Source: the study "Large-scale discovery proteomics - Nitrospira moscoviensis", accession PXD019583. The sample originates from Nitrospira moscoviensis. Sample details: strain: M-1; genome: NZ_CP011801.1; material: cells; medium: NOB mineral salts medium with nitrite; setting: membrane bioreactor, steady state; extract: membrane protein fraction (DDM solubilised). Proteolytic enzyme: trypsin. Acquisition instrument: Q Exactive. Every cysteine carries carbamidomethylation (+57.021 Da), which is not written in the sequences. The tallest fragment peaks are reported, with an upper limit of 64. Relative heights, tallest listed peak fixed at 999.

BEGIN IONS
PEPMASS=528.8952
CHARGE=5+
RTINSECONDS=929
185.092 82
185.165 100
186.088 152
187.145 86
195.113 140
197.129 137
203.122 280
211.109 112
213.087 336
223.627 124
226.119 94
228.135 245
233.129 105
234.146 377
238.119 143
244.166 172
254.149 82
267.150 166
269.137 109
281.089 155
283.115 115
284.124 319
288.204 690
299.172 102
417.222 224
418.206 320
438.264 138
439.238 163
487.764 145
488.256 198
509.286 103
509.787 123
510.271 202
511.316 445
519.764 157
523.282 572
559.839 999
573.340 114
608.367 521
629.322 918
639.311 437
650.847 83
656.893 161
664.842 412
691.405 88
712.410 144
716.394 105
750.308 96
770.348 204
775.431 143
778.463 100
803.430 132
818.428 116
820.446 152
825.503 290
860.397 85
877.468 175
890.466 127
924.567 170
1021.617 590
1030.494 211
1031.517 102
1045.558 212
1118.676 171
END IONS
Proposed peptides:
1) VQAVRHEGPAPDAPPPPVISRPQPK	very high, 99%
Modifications: none; Molecular formula: C118H190N36O33; Calculated monoisotopic mass: 2639.4296 Da; Mass error: +3.8 ppm; Share of listed intensity explained: 58%; Backbone bonds with an ion: 16 of 24; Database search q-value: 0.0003; Organism: Nitrospira moscoviensis; Observed mass: 2639.440 Da
Peaks accounted for: y2 = 244.166 | y6 = 712.410 | y7 = 825.503 | y8 = 924.567 | y9 = 1021.617 | y9^2+ = 511.316 | y10 = 1118.676 | y10^2+ = 559.839 | y11^2+ = 608.367 | y12^2+ = 656.893 | y12^3+ = 438.264 | b2 = 228.135 | b3 = 299.172 | b6 = 691.405 | b7 = 820.446 | b8 = 877.468 | b8^2+ = 439.238 | b9^2+ = 487.764 | b10 = 1045.558 | b10^2+ = 523.282 | b12^2+ = 629.322 | b13^2+ = 664.842 | b2-NH3 = 211.109 | internal PD-CO = 185.092 | internal PP = 195.113 | internal PV = 197.129 | internal PD = 213.087 | internal PQ = 226.119 | internal EGP = 284.124